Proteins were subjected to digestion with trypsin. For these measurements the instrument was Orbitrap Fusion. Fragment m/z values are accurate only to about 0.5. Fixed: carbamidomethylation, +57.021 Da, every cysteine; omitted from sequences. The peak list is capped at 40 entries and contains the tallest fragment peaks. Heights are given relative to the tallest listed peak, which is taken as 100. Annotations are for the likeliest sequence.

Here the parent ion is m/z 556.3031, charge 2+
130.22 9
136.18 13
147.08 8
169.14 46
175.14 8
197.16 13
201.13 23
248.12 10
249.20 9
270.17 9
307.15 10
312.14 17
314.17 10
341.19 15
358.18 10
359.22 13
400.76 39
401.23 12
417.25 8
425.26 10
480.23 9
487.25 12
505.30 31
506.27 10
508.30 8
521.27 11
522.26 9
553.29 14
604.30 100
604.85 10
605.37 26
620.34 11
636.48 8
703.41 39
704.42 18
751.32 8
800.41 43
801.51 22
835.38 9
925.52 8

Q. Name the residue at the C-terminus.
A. K, that is, lysine.

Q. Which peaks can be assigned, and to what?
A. 147.08 (y1); 248.12 (y2); 505.30 (y4); 604.30 (y5); 703.41 (y6); 800.41 (y7); 400.76 (y7 2+); 312.14 (b3); 508.30 (b5); 358.18 (y3-H2O); 359.22 (y3-NH3); 487.25 (y4-H2O); 480.23 (a5); 506.27 (y4 iso1); 704.42 (y6 iso1); 801.51 (y7 iso1)

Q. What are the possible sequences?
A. [Gln->pyro-Glu]-QVTPVVEQTK - confident

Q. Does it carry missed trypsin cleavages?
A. There are none.

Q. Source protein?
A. Ycf66-like protein (Tery_3901, Q10XT8), residues 81 to 90.

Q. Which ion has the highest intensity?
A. The peak at m/z 604.30 is y5: the last 5 residues (VEQTK), charge 1+.

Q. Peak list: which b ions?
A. b3 and b5.